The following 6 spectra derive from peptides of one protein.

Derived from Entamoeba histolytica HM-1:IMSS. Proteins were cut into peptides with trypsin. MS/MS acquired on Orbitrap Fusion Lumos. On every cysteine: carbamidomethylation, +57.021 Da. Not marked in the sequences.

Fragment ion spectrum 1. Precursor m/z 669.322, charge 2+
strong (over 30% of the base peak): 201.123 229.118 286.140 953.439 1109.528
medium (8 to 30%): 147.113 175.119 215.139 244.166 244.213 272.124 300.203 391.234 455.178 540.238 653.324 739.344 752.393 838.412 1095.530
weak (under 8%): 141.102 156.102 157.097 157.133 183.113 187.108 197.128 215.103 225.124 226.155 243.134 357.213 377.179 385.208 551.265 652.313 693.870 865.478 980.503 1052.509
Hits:
1) DIGVDVSTCFPK	99%
Assigned peaks: 147.113 (y1), 244.166 (y2), 391.234 (y3), 551.265 (y4), 652.313 (y5), 739.344 (y6), 838.412 (y7), 953.439 (y8), 1052.509 (y9), 1109.528 (y10), 229.118 (b2), 286.140 (b3), 385.208 (b4), 226.155 (y2-H2O), 201.123 (a2), 357.213 (a4), 157.097 (internal-GV), 187.108 (internal-VS), 215.103 (internal-VD), 272.124 (internal-GVD)

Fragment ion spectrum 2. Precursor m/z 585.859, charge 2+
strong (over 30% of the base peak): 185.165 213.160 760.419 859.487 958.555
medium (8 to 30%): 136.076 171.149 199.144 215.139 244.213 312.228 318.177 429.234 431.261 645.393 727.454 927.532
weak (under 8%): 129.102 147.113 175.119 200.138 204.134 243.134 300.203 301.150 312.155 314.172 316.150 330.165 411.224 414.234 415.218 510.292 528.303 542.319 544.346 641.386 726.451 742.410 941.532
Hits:
1) LVVVDTLINGK	99%
Assigned peaks: 147.113 (y1), 204.134 (y2), 318.177 (y3), 431.261 (y4), 544.346 (y5), 645.393 (y6), 760.419 (y7), 859.487 (y8), 958.555 (y9), 213.160 (b2), 312.228 (b3), 129.102 (y1-H2O), 301.150 (y3-NH3), 414.234 (y4-NH3), 742.410 (y7-H2O), 941.532 (y9-NH3), 185.165 (a2), 171.149 (internal-VV-CO), 199.144 (internal-VV), 215.139 (internal-TL), 312.155 (internal-DTL-H2O), 314.172 (internal-VVD), 316.150 (internal-VDT), 330.165 (internal-DTL), 415.218 (internal-VVDT), 429.234 (internal-VDTL)

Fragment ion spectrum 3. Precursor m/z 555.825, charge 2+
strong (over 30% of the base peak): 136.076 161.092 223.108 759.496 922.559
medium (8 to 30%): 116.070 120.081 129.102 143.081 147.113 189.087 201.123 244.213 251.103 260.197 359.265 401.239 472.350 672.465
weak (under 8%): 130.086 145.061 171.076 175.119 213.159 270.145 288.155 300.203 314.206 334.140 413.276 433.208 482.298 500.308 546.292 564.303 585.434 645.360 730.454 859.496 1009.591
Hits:
1) TSYSSILVLK	99%
Assigned peaks: 147.113 (y1), 260.197 (y2), 359.265 (y3), 472.350 (y4), 585.434 (y5), 672.465 (y6), 759.496 (y7), 922.559 (y8), 1009.591 (y9), 189.087 (b2), 129.102 (y1-H2O), 130.086 (y1-NH3), 171.076 (b2-H2O), 334.140 (b3-H2O), 161.092 (a2), 201.123 (internal-SI), 213.159 (internal-LV), 223.108 (internal-SY-CO), 251.103 (internal-SY), 270.145 (internal-SSI-H2O), 288.155 (internal-SSI), 314.206 (internal-SIL), 401.239 (internal-SSIL), 413.276 (internal-SILV), 136.076 (imm(Y))

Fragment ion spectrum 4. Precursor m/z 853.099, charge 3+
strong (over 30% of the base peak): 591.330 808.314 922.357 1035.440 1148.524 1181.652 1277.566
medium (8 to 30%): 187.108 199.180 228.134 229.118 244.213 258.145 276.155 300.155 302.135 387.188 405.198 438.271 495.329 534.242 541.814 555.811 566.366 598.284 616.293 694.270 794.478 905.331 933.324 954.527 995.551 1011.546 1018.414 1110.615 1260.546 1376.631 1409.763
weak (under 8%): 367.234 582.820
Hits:
1) SVDSNLKPIGVAVELINNCEEEK	99%
Assigned peaks: 276.155 (y2), 405.198 (y3), 534.242 (y4), 694.270 (y5), 808.314 (y6), 922.357 (y7), 1035.440 (y8), 1148.524 (y9), 1277.566 (y10), 1376.631 (y11), 187.108 (b2), 302.135 (b3), 616.293 (b6), 954.527 (b9), 1011.546 (b10), 1110.615 (b11), 555.811 (b11(2+)), 1181.652 (b12), 591.330 (b12(2+)), 1409.763 (b14), 258.145 (y2-H2O), 387.188 (y3-H2O), 905.331 (y7-NH3), 1018.414 (y8-NH3), 1260.546 (y10-NH3), 598.284 (b6-H2O), 582.820 (b12-NH3(2+)), 228.134 (internal-NL), 229.118 (internal-VE), 300.155 (internal-AVE), 367.234 (internal-PIGV), 438.271 (internal-PIGVA)

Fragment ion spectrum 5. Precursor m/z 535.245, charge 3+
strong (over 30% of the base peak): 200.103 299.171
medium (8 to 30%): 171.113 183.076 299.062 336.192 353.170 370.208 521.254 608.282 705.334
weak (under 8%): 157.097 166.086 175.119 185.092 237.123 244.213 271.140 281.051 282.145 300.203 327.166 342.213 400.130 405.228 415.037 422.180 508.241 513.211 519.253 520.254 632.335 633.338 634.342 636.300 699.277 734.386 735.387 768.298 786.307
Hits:
1) M(ox)DHLADSIPSVCSR	99%
Assigned peaks: 175.119 (y1), 422.180 (y3), 521.254 (y4), 608.282 (y5), 705.334 (y6), 353.170 (y6(2+)), 400.130 (b3), 513.211 (b4), 699.277 (b6), 786.307 (b7), 520.254 (b5-CH4SO), 768.298 (b7-H2O)

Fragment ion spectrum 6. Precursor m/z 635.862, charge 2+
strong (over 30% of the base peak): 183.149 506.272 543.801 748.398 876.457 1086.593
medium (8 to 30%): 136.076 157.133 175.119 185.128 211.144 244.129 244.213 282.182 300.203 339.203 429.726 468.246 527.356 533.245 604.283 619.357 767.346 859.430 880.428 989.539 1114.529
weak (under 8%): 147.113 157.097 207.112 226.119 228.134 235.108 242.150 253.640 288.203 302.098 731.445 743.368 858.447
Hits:
1) ALPIQELPFSR	99%
Assigned peaks: 175.119 (y1), 506.272 (y4), 619.357 (y5), 748.398 (y6), 876.457 (y7), 989.539 (y8), 1086.593 (y9), 543.801 (y9(2+)), 185.128 (b2), 282.182 (b3), 858.447 (y7-H2O), 859.430 (y7-NH3), 429.726 (y7-H2O(2+)), 157.133 (a2), 183.149 (internal-LP-CO), 207.112 (internal-FS-CO), 211.144 (internal-LP), 235.108 (internal-FS), 242.150 (internal-IQ), 339.203 (internal-PIQ), 468.246 (internal-PIQE)

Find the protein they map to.
Uncharacterized protein (EHI_059830, C4M342).

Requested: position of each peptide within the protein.
LVVVDTLINGK (229-239), TSYSSILVLK (256-265), MDHLADSIPSVCSR (290-303), ALPIQELPFSR (304-314), SVDSNLKPIGVAVELINNCEEEK (357-379), DIGVDVSTCFPK (606-617).

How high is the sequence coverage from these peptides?
Coverage = 81/904 residues = 9%.